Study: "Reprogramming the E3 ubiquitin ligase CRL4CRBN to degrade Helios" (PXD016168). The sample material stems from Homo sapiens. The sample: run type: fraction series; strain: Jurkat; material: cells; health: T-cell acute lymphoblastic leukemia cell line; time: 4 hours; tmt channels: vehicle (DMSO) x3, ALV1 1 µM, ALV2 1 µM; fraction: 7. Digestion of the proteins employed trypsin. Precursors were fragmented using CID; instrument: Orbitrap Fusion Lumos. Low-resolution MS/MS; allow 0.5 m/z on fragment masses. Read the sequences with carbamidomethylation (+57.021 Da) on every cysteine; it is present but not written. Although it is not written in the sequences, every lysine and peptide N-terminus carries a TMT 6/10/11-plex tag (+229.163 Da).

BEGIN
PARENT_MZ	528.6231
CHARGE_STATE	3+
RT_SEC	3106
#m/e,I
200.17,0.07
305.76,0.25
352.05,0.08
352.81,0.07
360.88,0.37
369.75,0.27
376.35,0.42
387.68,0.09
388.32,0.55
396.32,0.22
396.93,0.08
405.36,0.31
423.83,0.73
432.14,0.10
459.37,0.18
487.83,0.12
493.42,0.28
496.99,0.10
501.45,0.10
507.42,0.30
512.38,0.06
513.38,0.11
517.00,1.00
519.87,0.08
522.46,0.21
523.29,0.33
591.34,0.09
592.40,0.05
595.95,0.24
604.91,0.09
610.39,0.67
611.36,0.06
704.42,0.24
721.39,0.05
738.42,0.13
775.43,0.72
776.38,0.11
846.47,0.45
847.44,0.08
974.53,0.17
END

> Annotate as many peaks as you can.
376.35	y1
523.29	y2
610.39	y3
305.76	y3^2
738.42	y4
369.75	y4^2
405.36	y5^2
591.34	b3
704.42	b4
775.43	b5
388.32	b5^2
846.47	b6
423.83	b6^2
974.53	b7
487.83	b7^2
604.91	b9^2
721.39	y4-NH3
396.32	y5-H2O^2
522.46	b8-H2O^2
595.95	b9-H2O^2
611.36	y3 isotope
776.38	b5 isotope
847.44	b6 isotope

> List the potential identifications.
1) TMELAAQSM[Oxidation]K [99%]

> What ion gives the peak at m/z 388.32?
mz=388.32; ion=b5^2; description=the first 5 residues (TMELA), charge 2+

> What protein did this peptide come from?
Charged multivesicular body protein 4a (CHMP4A, Q9BY43), residues 105 to 114.

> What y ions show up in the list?
y1, y2, y3, y4 and y5.

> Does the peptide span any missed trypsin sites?
Zero.